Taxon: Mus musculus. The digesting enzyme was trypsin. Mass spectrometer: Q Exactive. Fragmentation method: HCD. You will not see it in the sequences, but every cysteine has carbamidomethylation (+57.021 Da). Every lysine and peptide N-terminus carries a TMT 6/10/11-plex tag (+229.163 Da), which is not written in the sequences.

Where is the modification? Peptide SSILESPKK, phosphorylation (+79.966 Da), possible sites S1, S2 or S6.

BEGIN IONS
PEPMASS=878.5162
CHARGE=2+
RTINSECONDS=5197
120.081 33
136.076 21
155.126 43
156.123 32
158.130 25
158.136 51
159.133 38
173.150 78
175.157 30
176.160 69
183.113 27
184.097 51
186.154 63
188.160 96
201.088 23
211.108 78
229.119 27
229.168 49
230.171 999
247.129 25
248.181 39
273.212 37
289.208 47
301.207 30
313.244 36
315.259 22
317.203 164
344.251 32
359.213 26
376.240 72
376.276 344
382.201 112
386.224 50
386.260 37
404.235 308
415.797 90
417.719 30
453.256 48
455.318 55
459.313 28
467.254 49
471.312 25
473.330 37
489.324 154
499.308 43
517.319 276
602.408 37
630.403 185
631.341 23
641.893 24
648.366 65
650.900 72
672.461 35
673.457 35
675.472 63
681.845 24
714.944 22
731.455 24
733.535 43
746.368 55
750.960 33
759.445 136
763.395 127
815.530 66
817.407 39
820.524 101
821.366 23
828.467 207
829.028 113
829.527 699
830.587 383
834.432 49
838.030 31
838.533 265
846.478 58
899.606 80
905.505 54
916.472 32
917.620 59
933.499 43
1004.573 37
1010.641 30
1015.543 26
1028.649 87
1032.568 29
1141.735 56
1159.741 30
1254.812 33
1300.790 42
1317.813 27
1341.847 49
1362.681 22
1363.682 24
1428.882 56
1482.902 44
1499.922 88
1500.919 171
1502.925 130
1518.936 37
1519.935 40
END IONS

Fits S6, not S2: b2 at 404.235, b3 at 517.319 and b4 at 630.403. S6 accounts for b2 at 404.235, b3 at 517.319 and b4 at 630.403, which S1 cannot do. The site is S6, and the peptide is written SSILES(ph)PKK.

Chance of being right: 99%
Peak assignments: y1 at 376.276, y2 at 733.535, y3 at 830.587, b1 at 317.203, b2 at 404.235, b3 at 517.319, b4 at 630.403, b5 at 759.445, y4-H3PO4 at 899.606, y5-H3PO4 at 1028.649, y6-H3PO4 at 1141.735, y7-H3PO4 at 1254.812, y8-H3PO4 at 1341.847, b2-H2O at 386.224, b3-H2O at 499.308, b6-H3PO4 at 828.467, b8-H3PO4++ at 641.893, a1 at 289.208, a2 at 376.240, a3 at 489.324, a4 at 602.408, a5 at 731.455, precursor-H3PO4++ at 829.527, int PK at 455.318, whole tag at 230.171